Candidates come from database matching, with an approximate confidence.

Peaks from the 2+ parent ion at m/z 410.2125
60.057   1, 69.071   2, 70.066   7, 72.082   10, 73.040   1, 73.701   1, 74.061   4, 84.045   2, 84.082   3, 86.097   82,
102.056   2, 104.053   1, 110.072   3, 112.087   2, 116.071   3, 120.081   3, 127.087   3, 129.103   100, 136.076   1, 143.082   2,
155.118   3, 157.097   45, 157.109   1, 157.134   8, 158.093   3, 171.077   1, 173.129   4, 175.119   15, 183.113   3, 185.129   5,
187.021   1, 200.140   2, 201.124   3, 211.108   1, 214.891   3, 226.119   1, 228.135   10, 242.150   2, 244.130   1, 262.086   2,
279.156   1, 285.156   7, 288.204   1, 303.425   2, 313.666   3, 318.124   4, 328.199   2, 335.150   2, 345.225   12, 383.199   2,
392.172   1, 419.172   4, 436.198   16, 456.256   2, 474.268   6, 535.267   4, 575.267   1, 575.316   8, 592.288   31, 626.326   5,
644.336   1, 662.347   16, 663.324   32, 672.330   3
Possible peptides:
1) (carb)-IAGVTC(cam)R	highly likely, 90%
Chemical formula: C32H58N12O11S; Mass error: +4.4 ppm; Intensity explained: 75%; Protein: Aminotransferase (aspC, A0A0S4KWN5); Position in protein: 310-316
Peak labels:
72.082 immonium V
74.061 immonium T
86.097 immonium L/I
112.087 immonium R-NH3
129.103 a1
157.097 b1
157.109 y1-H2O
158.093 y1-NH3
173.129 int. VT-CO
175.119 y1
183.113 int. VT-H2O
200.140 a2
201.124 int. VT
228.135 b2
262.086 int. TC(cam)
285.156 b3
318.124 y2-NH3
335.150 y2
419.172 y3-NH3
436.198 y3
535.267 y4
575.267 y5-NH3
592.288 y5
663.324 y6

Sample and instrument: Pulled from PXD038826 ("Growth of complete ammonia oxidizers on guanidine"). Sample origin: Candidatus Nitrospira inopinata. Enzyme used for proteolysis: trypsin. Data were collected with HCD fragmentation on Q Exactive HF.